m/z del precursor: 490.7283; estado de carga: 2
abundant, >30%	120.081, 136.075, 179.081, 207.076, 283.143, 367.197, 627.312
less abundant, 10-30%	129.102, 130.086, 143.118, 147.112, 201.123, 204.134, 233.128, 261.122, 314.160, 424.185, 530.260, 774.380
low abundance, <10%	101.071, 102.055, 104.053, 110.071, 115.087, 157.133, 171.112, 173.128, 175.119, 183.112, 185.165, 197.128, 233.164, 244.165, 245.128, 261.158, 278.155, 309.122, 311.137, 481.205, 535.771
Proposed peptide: [+43.0058]-YFPYYGK
Probability correct: 99%
Explained intensity: 80%; Bond coverage: 6 of 6; Precursor neutral mass: 979.442 Da; Order not shown by the fragments: none
Labelled peaks: 179.081 a1, 627.312 y5, 120.081 imm F, 136.075 imm Y, 207.076 b1, 367.197 y3, 314.160 y5 2+, 261.122 int. PY, 129.102 y1-H2O, 774.380 y6, 147.112 y1, 204.134 y2, 530.260 y4, 233.128 int. PY-CO, 424.185 int. PYY, 130.086 y1-NH3, 481.205 int. PYYG, 245.128 int. FP

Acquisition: The sample material stems from Homo sapiens. Sample details: material: cell line; strain: 59M. Dissociation method: HCD.